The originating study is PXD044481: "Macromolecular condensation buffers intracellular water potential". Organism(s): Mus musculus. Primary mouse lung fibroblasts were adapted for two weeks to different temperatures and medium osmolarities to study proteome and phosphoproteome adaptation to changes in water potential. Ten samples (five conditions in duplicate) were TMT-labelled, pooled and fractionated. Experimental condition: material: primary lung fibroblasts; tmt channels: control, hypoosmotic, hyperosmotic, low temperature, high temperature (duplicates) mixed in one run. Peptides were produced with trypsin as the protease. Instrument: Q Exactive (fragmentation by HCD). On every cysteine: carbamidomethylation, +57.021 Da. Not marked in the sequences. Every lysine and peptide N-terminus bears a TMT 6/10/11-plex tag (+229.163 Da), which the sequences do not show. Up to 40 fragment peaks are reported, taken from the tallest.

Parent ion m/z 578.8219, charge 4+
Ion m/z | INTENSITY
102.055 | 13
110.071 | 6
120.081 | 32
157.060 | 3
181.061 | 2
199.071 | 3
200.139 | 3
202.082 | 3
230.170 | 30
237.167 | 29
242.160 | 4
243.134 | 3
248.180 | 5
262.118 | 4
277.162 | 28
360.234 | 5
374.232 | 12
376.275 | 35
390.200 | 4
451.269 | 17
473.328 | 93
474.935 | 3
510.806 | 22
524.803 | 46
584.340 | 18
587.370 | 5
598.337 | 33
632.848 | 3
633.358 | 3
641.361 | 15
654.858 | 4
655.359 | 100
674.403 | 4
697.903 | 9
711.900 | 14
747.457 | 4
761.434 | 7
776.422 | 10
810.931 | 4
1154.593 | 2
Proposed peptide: CKPGFFNLESSNPK
Conf.: firm
Modified residues: only the fixed ones | Elemental formula: C96[13C]12H169N22[15N]3O28S | Calculated mass: 2311.2603 Da | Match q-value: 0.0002 | Taxon: Mus musculus | Measured neutral mass: 2311.258 Da
Peak assignments:
102.055	Imm-E
120.081	Imm-F
202.082	internal-SN
230.170	intact tag
237.167	y2++
243.134	internal-LE
262.118	internal-FN
374.232	b2++
376.275	y1
390.200	b1
451.269	b4++
473.328	y2
524.803	b5++
587.370	y3
598.337	b6++
655.359	b7++
674.403	y4
711.900	b8++
747.457	b2
761.434	y5
776.422	b9++
810.931	b10-H2O++